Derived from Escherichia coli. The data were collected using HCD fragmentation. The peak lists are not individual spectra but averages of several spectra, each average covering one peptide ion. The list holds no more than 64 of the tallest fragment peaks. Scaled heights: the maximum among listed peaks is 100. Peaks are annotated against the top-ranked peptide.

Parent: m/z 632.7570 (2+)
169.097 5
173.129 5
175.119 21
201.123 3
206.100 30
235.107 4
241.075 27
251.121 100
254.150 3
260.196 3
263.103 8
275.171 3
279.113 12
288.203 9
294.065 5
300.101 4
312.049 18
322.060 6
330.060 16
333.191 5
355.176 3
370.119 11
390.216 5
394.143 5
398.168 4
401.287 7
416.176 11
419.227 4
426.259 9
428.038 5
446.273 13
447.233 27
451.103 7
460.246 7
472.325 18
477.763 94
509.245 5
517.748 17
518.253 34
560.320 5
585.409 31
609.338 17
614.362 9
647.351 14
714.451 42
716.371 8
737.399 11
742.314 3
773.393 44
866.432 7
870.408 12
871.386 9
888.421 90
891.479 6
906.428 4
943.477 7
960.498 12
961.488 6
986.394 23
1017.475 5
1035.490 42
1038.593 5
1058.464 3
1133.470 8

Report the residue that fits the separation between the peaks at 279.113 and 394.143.
Difference 115.030, in line with aspartate (D) (residue mass 115.027).

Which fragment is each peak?
y2 333.191 | y3 390.216 | y4 447.233 | y5 560.320 | y6 647.351 | y8 871.386 | y9 986.394 | y10 1133.470 | b2 279.113 | b3 394.143 | y7-H3PO4 716.371 | y8-H3PO4 773.393 | y9-H3PO4 888.421 | y10-H3PO4 1035.490 | y10-H3PO4(2+) 518.253 | a2 251.121 | int SI-CO 173.129 | int SI 201.123 | int FD-CO 235.107 | int FD 263.103

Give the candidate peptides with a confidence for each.
- MFDGS(ph)SIGGWK	highly likely
- MFDGSS(ph)IGGWK	less likely

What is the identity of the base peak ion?
The peak at m/z 251.121 is assigned to a2, which represents the first 2 residues (MF), charge 1+, minus CO.

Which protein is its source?
Glutamine synthetase (glnA, P0A9C5), residues 49 to 59.